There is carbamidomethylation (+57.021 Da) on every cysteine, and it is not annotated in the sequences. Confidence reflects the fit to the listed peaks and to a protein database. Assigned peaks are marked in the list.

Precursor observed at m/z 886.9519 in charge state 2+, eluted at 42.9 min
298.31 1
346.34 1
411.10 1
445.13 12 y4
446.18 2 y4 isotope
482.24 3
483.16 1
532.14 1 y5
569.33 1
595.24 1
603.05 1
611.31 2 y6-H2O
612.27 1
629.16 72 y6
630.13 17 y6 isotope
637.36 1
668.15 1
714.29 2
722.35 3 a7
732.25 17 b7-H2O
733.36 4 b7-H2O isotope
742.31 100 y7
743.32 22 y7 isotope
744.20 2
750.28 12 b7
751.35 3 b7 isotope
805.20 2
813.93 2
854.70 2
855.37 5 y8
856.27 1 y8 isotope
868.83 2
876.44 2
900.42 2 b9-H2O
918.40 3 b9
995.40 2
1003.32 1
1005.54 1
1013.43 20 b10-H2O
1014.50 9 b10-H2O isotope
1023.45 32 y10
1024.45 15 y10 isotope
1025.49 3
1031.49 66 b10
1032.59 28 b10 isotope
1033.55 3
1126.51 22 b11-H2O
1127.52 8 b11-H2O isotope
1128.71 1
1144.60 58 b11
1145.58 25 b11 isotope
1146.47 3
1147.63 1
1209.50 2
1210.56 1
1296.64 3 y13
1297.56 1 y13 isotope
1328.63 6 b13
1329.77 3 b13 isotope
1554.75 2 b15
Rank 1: VYTISGEPALLPSPEAE (confident)
PTMs: none
Molecular formula: C80H125N17O28
Monoisotopic mass: 1771.8880 Da
Matched intensity: 92%
Cleavages seen: 8 of 16
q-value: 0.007
Source protein: NMDA receptor synaptonuclear signaling and neuronal migration factor (NSMF, Q6X4W1)
Residues: 101-117
Order not shown by the fragments: V1-I4, S5-E7, P8-A9, P14-E15, A16-E17

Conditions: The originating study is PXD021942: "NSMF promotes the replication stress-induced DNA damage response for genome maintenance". The sample was prepared from Homo sapiens. Sample conditions: strain: HEK293T; material: cell lysate; extract: FLAG-M2 immunoprecipitation, in-gel digest. For digestion, trypsin was used. MS2 spectra: CID, acquired on Orbitrap Fusion Lumos. Fragment tolerance: 0.5 m/z.